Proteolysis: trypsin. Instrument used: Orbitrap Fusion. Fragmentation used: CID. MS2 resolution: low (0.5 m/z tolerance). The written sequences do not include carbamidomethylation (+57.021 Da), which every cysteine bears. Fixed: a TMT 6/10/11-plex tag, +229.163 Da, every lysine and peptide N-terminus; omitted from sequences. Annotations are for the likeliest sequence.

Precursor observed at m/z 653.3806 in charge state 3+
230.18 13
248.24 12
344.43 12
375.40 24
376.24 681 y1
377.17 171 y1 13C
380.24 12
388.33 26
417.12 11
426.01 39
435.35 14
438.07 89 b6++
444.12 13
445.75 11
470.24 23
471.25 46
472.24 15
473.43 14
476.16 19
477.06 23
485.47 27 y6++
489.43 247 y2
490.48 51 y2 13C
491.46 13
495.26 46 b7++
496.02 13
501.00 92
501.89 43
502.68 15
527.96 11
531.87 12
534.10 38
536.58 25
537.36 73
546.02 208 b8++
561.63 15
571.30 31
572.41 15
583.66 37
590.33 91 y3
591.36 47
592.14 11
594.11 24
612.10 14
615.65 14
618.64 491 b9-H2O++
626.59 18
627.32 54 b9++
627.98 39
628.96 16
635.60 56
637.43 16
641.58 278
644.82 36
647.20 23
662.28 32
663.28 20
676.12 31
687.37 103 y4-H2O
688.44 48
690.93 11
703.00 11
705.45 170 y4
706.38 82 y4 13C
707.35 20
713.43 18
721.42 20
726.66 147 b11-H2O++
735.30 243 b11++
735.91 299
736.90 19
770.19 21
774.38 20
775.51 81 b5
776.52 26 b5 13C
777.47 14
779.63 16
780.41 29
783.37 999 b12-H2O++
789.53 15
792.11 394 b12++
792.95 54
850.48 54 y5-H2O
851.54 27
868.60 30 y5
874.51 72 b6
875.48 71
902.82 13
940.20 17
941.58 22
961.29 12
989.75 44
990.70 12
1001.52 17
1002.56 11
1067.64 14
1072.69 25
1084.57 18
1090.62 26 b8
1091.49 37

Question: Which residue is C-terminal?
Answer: Lysine (K).

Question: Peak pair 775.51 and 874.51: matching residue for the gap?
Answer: The observed gap, 99.00, agrees with the residue mass of valine (V), 99.07.

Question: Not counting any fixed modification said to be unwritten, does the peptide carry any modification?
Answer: No, none.

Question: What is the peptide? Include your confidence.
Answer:
1. TFLALVDTYDTLK, 0.99

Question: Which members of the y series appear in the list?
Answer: y1, y2, y3, y4, y5 and y6.

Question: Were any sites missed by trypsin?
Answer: No missed cleavages.

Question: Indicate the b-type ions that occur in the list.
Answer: b5, b6, b7, b8, b9, b11 and b12.